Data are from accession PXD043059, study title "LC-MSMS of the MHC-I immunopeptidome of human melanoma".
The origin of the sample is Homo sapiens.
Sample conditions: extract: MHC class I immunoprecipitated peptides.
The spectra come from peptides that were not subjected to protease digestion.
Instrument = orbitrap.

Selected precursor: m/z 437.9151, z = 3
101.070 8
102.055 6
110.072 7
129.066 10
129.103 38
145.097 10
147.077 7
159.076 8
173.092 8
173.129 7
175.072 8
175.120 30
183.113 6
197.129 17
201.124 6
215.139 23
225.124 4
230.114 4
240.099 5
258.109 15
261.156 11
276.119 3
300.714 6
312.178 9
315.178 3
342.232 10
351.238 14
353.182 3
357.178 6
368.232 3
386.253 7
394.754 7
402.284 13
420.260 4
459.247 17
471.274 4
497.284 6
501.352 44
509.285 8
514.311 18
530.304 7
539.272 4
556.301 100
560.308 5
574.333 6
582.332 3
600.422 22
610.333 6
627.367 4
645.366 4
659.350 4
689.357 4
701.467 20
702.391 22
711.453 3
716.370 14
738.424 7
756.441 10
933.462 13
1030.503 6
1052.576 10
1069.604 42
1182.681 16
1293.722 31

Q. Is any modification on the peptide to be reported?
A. The answer is no.

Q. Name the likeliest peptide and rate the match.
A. EIQRTKPFHR - 99%

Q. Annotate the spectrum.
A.
- imm(Q), 101.070
- a1+, 102.055
- imm(H), 110.072
- y1+, 175.120
- a2+, 215.139
- b2-H2O+, 225.124
- y2+, 312.178
- b3-H2O+, 353.182
- internal-RTK, 386.253
- y3+, 459.247
- y7++, 471.274
- b4-H2O+, 509.285
- internal-QRTK, 514.311
- y4-NH3+, 539.272
- y4+, 556.301
- b9-H2O++, 560.308
- b5-H2O+, 610.333
- b6-H2O+, 738.424
- b6+, 756.441
- y8-NH3+, 1052.576
- y8+, 1069.604
- y9+, 1182.681

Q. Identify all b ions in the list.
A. b6.

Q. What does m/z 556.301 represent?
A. At m/z 556.301 the ion is y4+, which denotes the last 4 residues (PFHR), charge 1+.

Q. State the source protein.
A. Serine/threonine-protein kinase MRCK beta (CDC42BPB, Q9Y5S2), residues 1356 to 1365.